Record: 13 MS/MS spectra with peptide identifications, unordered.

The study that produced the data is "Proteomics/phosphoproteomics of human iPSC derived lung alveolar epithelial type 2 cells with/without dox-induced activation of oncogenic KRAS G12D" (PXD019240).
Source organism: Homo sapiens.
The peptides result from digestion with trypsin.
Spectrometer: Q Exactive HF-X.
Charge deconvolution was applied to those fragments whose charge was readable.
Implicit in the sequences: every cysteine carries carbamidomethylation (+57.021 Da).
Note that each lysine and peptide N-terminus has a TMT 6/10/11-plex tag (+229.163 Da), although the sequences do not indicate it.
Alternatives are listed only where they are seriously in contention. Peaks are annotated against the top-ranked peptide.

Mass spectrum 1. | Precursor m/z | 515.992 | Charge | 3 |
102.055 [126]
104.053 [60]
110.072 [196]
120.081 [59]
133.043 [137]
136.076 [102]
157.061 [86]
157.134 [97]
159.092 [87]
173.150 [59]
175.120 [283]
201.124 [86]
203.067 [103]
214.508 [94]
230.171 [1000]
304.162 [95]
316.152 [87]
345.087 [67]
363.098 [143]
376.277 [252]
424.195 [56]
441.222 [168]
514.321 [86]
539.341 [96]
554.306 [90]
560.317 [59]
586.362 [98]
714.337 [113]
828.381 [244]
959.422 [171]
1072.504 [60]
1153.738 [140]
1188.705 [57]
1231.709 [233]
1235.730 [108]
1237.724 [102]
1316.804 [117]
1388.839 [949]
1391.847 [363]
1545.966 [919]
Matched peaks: immonium Y = 136.076 | tag ion = 230.171 | y1+ = 376.277 | y2+ = 539.341 | y6+ = 1153.738 | prec+ = 1545.966
Peptide: YGSLKYK, 0.90
Calculated mass: 1544.9535 Da
Share of listed intensity explained: 34%
Taxon: Homo sapiens
Order taken from the database: G2-K5

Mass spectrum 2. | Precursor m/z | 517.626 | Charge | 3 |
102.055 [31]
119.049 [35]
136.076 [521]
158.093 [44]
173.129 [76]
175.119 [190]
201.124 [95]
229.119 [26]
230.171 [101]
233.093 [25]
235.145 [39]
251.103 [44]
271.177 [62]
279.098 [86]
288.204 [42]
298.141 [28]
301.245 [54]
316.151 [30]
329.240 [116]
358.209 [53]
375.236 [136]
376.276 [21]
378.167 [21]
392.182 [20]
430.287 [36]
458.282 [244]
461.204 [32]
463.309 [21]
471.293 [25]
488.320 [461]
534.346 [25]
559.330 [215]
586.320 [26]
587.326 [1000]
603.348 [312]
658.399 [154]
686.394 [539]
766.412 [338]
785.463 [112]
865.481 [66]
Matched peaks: immonium E = 102.055 | immonium Y = 136.076 | y1-NH3+ = 158.093 | internal-LS-CO = 173.129 | y1+ = 175.119 | internal-LS = 201.124 | internal-EV = 229.119 | tag ion = 230.171 | internal-YD-CO = 251.103 | y2-NH3+ = 271.177 | internal-YD = 279.098 | y2+ = 288.204 | internal-DLS-H2O = 298.141 | a1+ = 301.245 | internal-DLS = 316.151 | b1+ = 329.240 | y3-NH3+ = 358.209 | y3+ = 375.236 | internal-VYD = 378.167 | internal-YDL = 392.182 | a2+ = 430.287 | b2+ = 458.282 | y4-NH3+ = 471.293 | y4+ = 488.320 | a3+ = 559.330 | y5-NH3+ = 586.320 | b3+ = 587.326 | y5+ = 603.348 | a4+ = 658.399 | b4+ = 686.394 | y6+ = 766.412 | b5+ = 785.463 | y7+ = 865.481
Peptide: VEEVVYDLSIR, 0.99
Calculated mass: 1549.8555 Da
Share of listed intensity explained: 96%
Taxon: Homo sapiens
Order taken from the database: none

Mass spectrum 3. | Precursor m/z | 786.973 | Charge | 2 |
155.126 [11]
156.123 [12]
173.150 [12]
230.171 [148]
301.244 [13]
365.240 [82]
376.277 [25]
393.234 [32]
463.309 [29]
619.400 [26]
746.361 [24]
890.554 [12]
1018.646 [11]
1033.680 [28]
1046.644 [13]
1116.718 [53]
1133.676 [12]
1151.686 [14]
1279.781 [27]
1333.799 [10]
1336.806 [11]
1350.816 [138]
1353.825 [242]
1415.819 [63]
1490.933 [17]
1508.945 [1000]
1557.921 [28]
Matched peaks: tag ion = 230.171 | a1+ = 365.240 | y1+ = 376.277 | b1+ = 393.234 | y2+ = 463.309 | y4+ = 619.400 | b4-CH4SO+ = 890.554 | y6+ = 1033.680 | b6-CH4SO+ = 1046.644 | y7-CH4SO+ = 1116.718 | b7-CH4SO+ = 1133.676
Peptide: YM(ox)GKGVSK, 0.90
Calculated mass: 1571.9314 Da
Share of listed intensity explained: 22%
Taxon: Homo sapiens
Order taken from the database: G3-K4, G5-V6

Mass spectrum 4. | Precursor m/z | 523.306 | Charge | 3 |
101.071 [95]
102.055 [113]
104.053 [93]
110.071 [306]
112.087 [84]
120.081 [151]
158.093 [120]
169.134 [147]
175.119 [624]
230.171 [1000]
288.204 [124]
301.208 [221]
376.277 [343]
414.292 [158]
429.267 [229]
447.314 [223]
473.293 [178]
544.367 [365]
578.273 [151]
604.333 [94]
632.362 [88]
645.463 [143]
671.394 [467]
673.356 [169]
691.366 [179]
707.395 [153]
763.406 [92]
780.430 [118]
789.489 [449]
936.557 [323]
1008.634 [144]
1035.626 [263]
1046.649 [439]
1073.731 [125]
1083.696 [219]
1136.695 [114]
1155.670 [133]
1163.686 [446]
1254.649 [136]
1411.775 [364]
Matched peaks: immonium Q = 101.071 | immonium M = 104.053 | immonium R-NH3 = 112.087 | immonium F = 120.081 | y1-NH3+ = 158.093 | y1+ = 175.119 | tag ion = 230.171 | y5+ = 632.362 | b3+ = 789.489 | b4+ = 936.557 | b5+ = 1035.626 | b6+ = 1163.686
Peptide: SKDFVQVMR, 0.98
Calculated mass: 1566.8958 Da
Share of listed intensity explained: 40%
Taxon: Homo sapiens
Order taken from the database: S1-D3, V7-M8

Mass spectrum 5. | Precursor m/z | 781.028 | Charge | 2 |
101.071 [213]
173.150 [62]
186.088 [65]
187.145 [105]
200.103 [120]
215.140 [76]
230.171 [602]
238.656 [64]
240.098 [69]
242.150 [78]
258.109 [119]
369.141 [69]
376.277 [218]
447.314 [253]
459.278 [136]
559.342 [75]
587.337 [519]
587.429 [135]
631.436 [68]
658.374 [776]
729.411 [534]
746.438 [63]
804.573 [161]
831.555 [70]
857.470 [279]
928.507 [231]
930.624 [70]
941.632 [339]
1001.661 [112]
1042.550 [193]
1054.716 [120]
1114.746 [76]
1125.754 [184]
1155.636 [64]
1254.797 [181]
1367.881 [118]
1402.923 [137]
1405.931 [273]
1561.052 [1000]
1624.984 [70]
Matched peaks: tag ion = 230.171 | y1+ = 376.277 | y2+ = 447.314 | b1+ = 587.429 | y4+ = 631.436 | b3+ = 831.555 | b4+ = 930.624 | b5+ = 1001.661 | b6+ = 1114.746 | prec+ = 1561.052
Peptide: KLMVALAK, 0.90
Calculated mass: 1560.0405 Da
Share of listed intensity explained: 32%
Order taken from the database: L2-M3

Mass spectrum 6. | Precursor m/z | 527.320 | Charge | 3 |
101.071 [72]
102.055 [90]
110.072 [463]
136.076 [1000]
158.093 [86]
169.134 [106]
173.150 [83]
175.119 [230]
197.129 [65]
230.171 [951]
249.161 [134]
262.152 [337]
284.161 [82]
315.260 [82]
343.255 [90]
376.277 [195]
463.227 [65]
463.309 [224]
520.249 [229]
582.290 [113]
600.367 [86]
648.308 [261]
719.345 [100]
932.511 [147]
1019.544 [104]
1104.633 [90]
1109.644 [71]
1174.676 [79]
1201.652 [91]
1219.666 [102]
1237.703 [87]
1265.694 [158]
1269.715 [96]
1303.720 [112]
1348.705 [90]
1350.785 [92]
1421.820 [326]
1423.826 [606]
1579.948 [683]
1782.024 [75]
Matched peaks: immonium Q = 101.071 | immonium E = 102.055 | tag ion = 230.171 | a1+ = 315.260 | b1+ = 343.255 | y1+ = 376.277 | y5+ = 1109.644 | y6-H2O+ = 1219.666 | y6+ = 1237.703 | prec+ = 1579.948
Peptide: LQSECKK, 0.90
Calculated mass: 1578.9372 Da
Share of listed intensity explained: 30%
Taxon: Homo sapiens
Order taken from the database: S3-K6

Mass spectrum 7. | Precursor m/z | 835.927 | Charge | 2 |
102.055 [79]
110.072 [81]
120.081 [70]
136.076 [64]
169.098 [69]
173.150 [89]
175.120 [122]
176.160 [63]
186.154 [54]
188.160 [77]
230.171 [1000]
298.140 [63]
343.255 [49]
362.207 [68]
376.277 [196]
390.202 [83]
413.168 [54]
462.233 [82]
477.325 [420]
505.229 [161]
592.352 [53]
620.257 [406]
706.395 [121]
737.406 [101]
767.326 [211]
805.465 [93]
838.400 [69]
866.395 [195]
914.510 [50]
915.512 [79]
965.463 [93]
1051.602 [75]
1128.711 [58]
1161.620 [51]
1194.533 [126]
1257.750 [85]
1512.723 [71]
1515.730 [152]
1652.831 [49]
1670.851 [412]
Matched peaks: immonium F = 120.081 | tag ion = 230.171 | a1+ = 362.207 | y1+ = 376.277 | b1+ = 390.202 | y2+ = 477.325 | b2+ = 505.229 | y3+ = 592.352 | b3+ = 620.257 | y4+ = 706.395 | b4+ = 767.326 | y5+ = 805.465 | a5+ = 838.400 | b5+ = 866.395 | b6+ = 965.463 | y7+ = 1051.602 | b8+ = 1194.533 | prec+ = 1670.851
Peptide: CDDFVVNDTK, 0.99
Calculated mass: 1669.8387 Da
Share of listed intensity explained: 70%
Taxon: Homo sapiens
Order taken from the database: none

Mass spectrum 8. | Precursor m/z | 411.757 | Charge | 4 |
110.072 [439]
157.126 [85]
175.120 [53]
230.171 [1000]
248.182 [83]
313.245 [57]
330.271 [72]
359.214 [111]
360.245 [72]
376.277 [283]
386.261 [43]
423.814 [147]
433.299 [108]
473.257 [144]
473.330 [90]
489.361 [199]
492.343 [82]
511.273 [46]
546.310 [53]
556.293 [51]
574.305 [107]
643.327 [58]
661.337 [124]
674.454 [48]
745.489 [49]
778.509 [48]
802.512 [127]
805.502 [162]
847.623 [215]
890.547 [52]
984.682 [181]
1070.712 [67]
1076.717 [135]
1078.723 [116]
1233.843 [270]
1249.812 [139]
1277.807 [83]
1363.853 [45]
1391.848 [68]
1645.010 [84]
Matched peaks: immonium H = 110.072 | tag ion = 230.171 | b1+ = 359.214 | y1+ = 376.277 | y3++ = 423.814 | b2+ = 473.257 | y2+ = 489.361 | y4++ = 492.343 | a3+ = 546.310 | b3-H2O+ = 556.293 | b3+ = 574.305 | b4-H2O+ = 643.327 | b4+ = 661.337 | y5+ = 1070.712
Peptide: ENTSHKIK, 0.99
Calculated mass: 1642.9975 Da
Share of listed intensity explained: 53%
Taxon: Homo sapiens
Order taken from the database: none

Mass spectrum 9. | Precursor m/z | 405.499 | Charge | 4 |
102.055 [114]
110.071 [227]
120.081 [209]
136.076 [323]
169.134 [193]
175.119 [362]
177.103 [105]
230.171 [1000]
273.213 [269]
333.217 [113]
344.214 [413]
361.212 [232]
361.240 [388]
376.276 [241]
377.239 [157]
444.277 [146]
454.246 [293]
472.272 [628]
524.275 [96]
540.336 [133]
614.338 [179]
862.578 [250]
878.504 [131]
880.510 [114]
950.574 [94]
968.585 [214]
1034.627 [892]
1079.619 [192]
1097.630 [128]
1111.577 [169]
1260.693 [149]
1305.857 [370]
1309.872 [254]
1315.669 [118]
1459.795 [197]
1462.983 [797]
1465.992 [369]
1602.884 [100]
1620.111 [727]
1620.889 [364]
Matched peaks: immonium E = 102.055 | tag ion = 230.171 | b1+ = 344.214 | y1+ = 376.276 | a2+ = 444.277 | b2+ = 472.272 | y3+ = 862.578 | y5+ = 1034.627 | b6-NH3+ = 1097.630
Peptide: NQIGDKEK, 0.99
Calculated mass: 1617.9659 Da
Share of listed intensity explained: 33%
Taxon: Homo sapiens
Order taken from the database: G4-D5, K6-E7

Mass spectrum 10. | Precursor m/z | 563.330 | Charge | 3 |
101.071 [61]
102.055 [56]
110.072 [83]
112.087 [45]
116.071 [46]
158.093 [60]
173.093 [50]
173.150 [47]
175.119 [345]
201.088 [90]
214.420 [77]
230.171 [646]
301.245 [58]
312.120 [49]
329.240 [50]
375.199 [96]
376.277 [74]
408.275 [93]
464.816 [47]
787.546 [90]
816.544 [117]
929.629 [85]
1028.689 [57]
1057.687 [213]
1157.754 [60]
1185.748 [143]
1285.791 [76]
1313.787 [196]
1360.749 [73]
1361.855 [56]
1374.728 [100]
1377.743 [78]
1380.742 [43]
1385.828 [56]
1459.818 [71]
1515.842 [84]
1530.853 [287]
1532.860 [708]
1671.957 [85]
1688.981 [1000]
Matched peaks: immonium Q = 101.071 | immonium E = 102.055 | immonium R-NH3 = 112.087 | y1-NH3+ = 158.093 | y1+ = 175.119 | tag ion = 230.171 | a1+ = 301.245 | b1+ = 329.240 | y3+ = 375.199 | b3++ = 408.275 | b4++ = 464.816 | a3+ = 787.546 | a7+ = 1285.791 | b7+ = 1313.787
Peptide: VKELQQEAER, 0.99
Calculated mass: 1686.9670 Da
Share of listed intensity explained: 33%
Taxon: Homo sapiens
Order taken from the database: K2-E3, Q5-E7, A8-E9

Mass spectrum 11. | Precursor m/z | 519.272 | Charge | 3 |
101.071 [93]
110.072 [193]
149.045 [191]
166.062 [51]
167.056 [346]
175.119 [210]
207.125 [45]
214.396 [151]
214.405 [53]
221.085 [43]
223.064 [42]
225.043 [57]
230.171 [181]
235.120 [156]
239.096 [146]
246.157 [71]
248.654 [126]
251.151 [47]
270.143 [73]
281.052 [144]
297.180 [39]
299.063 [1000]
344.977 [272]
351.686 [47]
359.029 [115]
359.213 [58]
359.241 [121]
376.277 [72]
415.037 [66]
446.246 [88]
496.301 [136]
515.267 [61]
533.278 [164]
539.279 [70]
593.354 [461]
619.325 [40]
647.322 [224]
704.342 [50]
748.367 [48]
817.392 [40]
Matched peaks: immonium Q = 101.071 | immonium H = 110.072 | y1+ = 175.119 | tag ion = 230.171 | y2+ = 246.157 | y4++ = 248.654 | y5++ = 297.180 | b1+ = 359.213 | y3+ = 359.241 | b2+ = 446.246 | y4+ = 496.301 | b3-H2O+ = 515.267 | b3+ = 533.278 | y5+ = 593.354 | a4+ = 619.325 | b4+ = 647.322 | b5+ = 748.367 | b6-H2O+ = 817.392
Peptide: ESSNTSQPHLAR, 0.99
Calculated mass: 1554.7953 Da
Share of listed intensity explained: 42%
Taxon: Homo sapiens
Order taken from the database: S6-Q7

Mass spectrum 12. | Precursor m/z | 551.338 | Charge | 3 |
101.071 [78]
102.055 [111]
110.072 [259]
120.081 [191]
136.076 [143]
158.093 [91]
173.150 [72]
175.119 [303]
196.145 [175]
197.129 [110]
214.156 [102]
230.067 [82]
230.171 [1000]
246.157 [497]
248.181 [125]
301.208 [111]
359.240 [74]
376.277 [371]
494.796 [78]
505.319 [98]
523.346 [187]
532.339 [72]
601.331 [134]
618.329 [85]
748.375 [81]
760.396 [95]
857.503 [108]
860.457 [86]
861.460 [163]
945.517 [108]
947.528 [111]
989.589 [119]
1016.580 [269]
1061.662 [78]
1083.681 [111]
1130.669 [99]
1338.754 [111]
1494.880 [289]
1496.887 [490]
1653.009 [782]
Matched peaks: immonium E = 102.055 | immonium F = 120.081 | tag ion = 230.171 | y1+ = 376.277 | y2+ = 523.346 | b5+ = 1016.580
Peptide: KEGNELFK, 0.90
Calculated mass: 1650.9913 Da
Share of listed intensity explained: 28%
Taxon: Homo sapiens
Order taken from the database: K1-E5

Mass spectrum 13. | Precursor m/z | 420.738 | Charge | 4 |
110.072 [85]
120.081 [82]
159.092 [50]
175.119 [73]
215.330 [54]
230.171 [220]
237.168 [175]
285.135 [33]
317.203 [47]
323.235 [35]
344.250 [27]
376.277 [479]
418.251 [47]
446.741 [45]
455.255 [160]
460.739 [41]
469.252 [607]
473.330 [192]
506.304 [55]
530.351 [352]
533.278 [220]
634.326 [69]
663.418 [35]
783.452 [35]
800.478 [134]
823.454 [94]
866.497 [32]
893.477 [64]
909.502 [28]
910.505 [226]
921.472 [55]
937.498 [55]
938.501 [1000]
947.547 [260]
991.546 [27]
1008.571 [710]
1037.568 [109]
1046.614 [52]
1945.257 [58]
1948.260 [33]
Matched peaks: immonium H = 110.072 | immonium F = 120.081 | y1+ = 175.119 | tag ion = 230.171 | b1+ = 317.203 | b2+ = 418.251 | y9+++ = 455.255 | b3+ = 533.278 | b4+ = 634.326 | y3+ = 663.418 | y4-NH3+ = 783.452 | y4+ = 800.478 | y5+ = 947.547 | y6+ = 1046.614
Peptide: STDTVFHMKR, 0.99
Calculated mass: 1678.9231 Da
Share of listed intensity explained: 25%
Taxon: Homo sapiens
Order taken from the database: M8-K9